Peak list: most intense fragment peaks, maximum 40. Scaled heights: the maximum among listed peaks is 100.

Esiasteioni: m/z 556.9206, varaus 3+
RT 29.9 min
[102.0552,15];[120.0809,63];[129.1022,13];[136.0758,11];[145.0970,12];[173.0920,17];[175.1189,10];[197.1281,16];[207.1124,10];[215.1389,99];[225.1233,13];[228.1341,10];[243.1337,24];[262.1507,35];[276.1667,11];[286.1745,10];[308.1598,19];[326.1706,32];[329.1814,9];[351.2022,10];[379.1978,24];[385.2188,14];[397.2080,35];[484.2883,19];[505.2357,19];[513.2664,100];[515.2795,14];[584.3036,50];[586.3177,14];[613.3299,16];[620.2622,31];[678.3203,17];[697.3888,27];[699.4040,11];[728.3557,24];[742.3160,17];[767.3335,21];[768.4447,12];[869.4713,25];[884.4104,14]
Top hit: RLDVEDSSFDQDSR
Confidence: firm, 99%
Chemical formula: C67H105N21O29 | Intensity explained: 30% | Backbone bonds with an ion: 9 of 13 | Protein match: Actin-binding LIM protein 2 (Ablim2, Q8BL65) | Taxon: Mus musculus | Neutral mass: 1667.740 Da | Residues whose order the peaks leave open: R1-D3, Q11-D12
Peak assignments: 102.0552 immonium E, 120.0809 immonium F, 175.1189 y_1, 262.1507 y_2, 385.2188 b_3, 484.2883 b_4, 505.2357 y_4, 613.3299 b_5, 620.2622 y_5, 728.3557 b_6, 767.3335 y_6, 884.4104 b_8-18

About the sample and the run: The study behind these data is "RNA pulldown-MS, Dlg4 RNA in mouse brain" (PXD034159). The sample under study is from Mus musculus. Recorded for this sample: material: brain lysate; extract: RNA pulldown eluate (biotin elution). Cleavage enzyme: trypsin. Spectra from Q Exactive HF.